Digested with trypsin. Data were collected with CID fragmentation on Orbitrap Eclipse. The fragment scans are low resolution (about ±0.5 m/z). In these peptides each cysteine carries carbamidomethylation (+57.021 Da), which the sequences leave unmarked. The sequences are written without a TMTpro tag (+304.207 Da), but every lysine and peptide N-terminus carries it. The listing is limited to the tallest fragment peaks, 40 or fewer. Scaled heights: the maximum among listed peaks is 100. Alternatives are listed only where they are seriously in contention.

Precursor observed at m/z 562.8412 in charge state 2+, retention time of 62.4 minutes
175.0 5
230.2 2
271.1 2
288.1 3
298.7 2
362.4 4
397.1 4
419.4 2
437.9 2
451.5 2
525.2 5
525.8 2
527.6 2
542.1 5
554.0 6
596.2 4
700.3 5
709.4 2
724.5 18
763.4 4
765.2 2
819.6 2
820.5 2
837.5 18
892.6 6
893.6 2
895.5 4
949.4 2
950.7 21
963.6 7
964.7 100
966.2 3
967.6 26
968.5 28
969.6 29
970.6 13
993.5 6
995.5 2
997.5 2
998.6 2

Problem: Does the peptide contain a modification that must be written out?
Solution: No, none.

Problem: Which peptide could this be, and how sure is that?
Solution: GYAQILR
Match probability: 99%
Alternatives: none

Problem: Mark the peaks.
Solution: 175.0 y1; 288.1 y2; 763.4 y6; 362.4 b1; 525.2 b2; 596.2 b3; 724.5 b4; 837.5 b5; 950.7 b6; 271.1 y2-NH3; 820.5 b5-NH3; 554.0 precursor-H2O 2+

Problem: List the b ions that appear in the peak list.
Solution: b1, b2, b3, b4, b5 and b6.

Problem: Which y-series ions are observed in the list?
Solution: y1, y2 and y6.

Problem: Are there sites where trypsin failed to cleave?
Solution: None present.